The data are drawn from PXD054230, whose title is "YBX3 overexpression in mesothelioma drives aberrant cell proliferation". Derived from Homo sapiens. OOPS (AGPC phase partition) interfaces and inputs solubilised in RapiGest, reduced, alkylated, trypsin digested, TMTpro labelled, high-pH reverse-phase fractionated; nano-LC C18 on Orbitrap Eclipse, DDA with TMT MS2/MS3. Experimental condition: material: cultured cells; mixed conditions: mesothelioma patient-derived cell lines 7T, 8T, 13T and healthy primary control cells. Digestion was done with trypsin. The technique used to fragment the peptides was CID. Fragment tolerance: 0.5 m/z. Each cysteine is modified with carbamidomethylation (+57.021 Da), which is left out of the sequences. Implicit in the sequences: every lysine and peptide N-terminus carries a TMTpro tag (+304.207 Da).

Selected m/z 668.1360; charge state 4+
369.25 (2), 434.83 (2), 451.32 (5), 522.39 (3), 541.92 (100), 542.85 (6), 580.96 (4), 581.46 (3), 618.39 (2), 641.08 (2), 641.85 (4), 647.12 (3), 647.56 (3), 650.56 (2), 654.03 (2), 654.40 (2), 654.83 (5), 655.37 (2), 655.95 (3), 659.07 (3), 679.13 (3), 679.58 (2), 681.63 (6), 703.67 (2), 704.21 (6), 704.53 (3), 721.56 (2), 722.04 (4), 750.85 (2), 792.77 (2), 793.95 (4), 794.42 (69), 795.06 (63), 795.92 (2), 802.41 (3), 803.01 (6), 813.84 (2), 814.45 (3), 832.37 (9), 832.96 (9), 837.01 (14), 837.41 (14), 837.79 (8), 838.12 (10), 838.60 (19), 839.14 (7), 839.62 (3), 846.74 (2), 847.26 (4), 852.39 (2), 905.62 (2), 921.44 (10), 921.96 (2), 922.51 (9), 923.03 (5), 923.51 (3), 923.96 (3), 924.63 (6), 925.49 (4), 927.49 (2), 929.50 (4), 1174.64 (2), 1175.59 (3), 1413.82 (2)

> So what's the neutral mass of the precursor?
In daltons, 2668.515, from (m/z − 1.00728) × 4.

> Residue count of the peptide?
Length: 15 residues.

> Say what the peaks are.
y6: 704.21
y7 +Q: 832.37
y8 +P: 929.50
y9++ +K: 681.63
y11++ +PE: 794.42
b1++ +K: 369.25
b4++ +MVD: 541.92
b6++ +PE: 654.83
b14+++: 832.96

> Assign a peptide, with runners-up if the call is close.
KMVDPEKPQLGMIDR - near certain, 99%

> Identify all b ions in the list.
b1, b4, b6 and b14.

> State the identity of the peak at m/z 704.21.
Ion: y6. m/z: 704.21. Corresponds to the last 6 residues (LGMIDR), charge 1+.